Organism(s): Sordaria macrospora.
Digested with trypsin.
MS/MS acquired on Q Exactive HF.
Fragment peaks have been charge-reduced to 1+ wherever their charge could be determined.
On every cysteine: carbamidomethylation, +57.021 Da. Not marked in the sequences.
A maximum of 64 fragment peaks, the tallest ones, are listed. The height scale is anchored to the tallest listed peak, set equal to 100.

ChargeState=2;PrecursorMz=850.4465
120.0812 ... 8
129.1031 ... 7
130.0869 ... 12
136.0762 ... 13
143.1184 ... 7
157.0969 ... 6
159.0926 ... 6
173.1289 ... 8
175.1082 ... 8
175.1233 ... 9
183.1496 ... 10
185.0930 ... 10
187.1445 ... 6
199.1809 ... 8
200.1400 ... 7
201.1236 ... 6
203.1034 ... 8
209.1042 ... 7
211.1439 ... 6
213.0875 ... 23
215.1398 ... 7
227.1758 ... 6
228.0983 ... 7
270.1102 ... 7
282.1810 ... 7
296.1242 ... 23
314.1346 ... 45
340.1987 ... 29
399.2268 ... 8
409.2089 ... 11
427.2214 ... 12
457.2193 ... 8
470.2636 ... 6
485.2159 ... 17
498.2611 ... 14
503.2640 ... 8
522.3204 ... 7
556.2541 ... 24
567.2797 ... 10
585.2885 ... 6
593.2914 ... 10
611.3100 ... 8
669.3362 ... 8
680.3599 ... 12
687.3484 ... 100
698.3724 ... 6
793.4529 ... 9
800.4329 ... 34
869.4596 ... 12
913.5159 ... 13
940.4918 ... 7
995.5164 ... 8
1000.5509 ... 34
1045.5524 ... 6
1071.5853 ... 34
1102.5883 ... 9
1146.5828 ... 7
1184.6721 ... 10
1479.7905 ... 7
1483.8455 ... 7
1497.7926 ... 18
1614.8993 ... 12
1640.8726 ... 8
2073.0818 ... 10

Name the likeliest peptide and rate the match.
TTPDTLASLLPSYHAL (0.99)

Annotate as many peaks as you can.
136.0762: imm Y | 173.1289: int. SL-CO | 175.1082: a2 | 183.1496: int. LP-CO | 185.0930: b2-H2O | 187.1445: int. TL-CO | 199.1809: int. LL-CO | 201.1236: int. SL | 203.1034: b2 | 209.1042: int. HA | 211.1439: int. LP | 213.0875: int. PD | 215.1398: int. TL | 227.1758: int. LL | 296.1242: int. TPD-H2O | 314.1346: int. TPD | 340.1987: y3 | 427.2214: int. PDTL | 485.2159: int. PSYH | 498.2611: int. PDTLA | 503.2640: y4 | 556.2541: int. PSYHA | 585.2885: int. PDTLAS | 611.3100: b6-H2O | 669.3362: y6-H2O | 687.3484: y6 | 800.4329: y7 | 913.5159: y8 | 1000.5509: y9 | 1071.5853: y10 | 1184.6721: y11 | 1479.7905: y14-H2O | 1497.7926: y14

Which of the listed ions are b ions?
b2.